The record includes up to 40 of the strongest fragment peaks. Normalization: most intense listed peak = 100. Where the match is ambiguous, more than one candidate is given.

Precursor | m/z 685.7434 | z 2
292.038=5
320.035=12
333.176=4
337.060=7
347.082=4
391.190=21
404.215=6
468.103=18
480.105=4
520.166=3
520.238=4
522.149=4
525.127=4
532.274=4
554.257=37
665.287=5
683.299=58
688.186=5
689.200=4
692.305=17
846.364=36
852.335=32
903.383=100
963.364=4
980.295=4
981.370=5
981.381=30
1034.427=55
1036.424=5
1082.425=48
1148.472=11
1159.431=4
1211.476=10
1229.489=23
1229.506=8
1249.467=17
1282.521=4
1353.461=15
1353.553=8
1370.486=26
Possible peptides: {"C(+119.00)NMGYEYSER": "90%"}
Modified residues: cysteinylation on C1
Chemical formula: C54H79N15O21S3
Calculated mass: 1369.4737 Da
Cleavages seen: 7 of 9
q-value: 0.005
Organism: Homo sapiens
Order not fixed by the main ion series: S8-R10
Peak assignments: 320.035 (b2-NH3), 337.060 (b2), 391.190 (y3), 468.103 (b3), 525.127 (b4), 554.257 (y4), 665.287 (y5-H2O), 683.299 (y5), 688.186 (b5), 846.364 (y6), 903.383 (y7), 980.295 (b7), 1034.427 (y8), 1148.472 (y9), 1370.486 (p)

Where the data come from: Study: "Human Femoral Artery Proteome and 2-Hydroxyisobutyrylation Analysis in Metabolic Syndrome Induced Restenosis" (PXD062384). organism=Homo sapiens. enzyme=trypsin. Which instrument? timsTOF Pro. The peak lists were processed by MaxQuant, which moves fragments of known charge to their 1+ m/z.